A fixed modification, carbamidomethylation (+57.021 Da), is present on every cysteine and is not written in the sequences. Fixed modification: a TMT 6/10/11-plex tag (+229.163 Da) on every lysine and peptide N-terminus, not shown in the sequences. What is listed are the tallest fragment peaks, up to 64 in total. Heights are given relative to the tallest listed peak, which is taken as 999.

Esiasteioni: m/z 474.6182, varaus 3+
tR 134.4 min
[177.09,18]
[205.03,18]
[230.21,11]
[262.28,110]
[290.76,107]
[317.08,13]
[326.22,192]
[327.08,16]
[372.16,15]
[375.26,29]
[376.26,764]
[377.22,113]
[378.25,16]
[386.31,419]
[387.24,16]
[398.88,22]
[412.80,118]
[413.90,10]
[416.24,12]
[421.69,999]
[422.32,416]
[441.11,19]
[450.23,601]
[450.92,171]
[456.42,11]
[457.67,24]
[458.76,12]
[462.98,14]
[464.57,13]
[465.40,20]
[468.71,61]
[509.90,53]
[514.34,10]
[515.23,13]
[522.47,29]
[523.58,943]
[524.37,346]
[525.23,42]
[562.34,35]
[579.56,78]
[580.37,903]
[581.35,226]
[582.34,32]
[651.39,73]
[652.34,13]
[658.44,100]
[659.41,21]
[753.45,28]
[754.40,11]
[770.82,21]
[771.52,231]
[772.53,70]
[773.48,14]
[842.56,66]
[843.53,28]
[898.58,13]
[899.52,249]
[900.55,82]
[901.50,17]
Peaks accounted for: {"376.26": "y1 +K", "262.28": "y2^2+ +F", "580.37": "y3 +G", "290.76": "y3^2+", "651.39": "y4 +A", "326.22": "y4^2+", "658.44": "b4", "771.52": "b5 +L", "842.56": "b6 +A", "421.69": "b6^2+", "899.52": "b7 +G", "450.23": "b7^2+", "562.34": "y3-H2O", "753.45": "b5-H2O", "412.80": "b6-H2O^2+", "386.31": "a2 or b5^2+", "523.58": "y2 or b8^2+", "468.71": "p-H2O^3+", "377.22": "y1 isotope", "581.35": "y3 isotope", "652.34": "y4 isotope", "659.41": "b4 isotope", "754.40": "b5-H2O isotope", "772.53": "b5 isotope", "843.53": "b6 isotope", "900.55": "b7 isotope"}
Putative IDs:
* ALEDLAGFK (0.50)
* AIEDLAGFK (0.50)

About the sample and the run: The biological material was derived from Homo sapiens. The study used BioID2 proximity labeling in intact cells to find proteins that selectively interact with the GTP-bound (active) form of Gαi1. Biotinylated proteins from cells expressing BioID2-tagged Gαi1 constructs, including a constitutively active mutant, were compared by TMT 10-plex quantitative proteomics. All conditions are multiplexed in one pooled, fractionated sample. Reduction with DTT, chloroacetamide alkylation, trypsin digestion, C18 desalting, TMT10plex labeling, pooled, high-pH reversed-phase fractionation into 8 fractions; nano-LC C18 50 cm, Orbitrap Fusion, multinotch SPS-MS3 quantitation. Proteins were cut into peptides with trypsin. MS2 spectra: CID, acquired on Orbitrap Fusion. Low-resolution MS/MS; allow 0.5 m/z on fragment masses.